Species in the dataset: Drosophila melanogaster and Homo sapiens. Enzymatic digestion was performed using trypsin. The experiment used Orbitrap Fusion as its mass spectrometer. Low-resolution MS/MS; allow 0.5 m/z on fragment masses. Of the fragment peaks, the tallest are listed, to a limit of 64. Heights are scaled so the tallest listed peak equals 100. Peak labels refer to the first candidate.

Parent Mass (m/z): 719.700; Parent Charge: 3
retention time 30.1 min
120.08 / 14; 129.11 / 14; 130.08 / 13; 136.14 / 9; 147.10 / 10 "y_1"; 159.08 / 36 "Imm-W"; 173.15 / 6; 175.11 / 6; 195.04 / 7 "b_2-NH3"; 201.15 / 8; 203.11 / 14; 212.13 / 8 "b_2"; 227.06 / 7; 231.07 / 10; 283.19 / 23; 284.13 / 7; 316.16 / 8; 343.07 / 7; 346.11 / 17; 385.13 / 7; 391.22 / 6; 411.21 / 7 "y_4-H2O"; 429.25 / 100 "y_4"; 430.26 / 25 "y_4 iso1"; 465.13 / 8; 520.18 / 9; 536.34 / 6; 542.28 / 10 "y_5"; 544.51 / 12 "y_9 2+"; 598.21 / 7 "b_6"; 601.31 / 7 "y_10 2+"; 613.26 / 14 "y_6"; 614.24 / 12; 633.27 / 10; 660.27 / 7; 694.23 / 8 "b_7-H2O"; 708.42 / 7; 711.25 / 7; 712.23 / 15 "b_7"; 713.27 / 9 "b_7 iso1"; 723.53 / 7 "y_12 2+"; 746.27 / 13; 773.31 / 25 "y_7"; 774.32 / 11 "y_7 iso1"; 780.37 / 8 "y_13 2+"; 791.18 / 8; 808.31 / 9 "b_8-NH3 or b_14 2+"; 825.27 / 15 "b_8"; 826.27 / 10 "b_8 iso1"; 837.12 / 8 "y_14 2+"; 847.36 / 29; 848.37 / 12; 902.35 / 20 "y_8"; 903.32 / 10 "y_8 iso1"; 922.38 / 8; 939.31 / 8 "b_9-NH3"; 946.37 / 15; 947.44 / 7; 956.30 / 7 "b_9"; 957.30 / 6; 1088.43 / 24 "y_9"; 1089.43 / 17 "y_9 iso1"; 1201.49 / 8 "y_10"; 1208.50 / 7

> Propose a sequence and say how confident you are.
NPDGTLNLMIWEC(+57.02)AIPGKK
Estimated confidence: very high, 99%

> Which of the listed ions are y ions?
y1, y4, y5, y6, y7, y8, y9, y10, y12, y13 and y14.

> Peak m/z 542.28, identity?
The peak at m/z 542.28 is assigned to y_5, which represents the last 5 residues (IPGKK), charge 1+.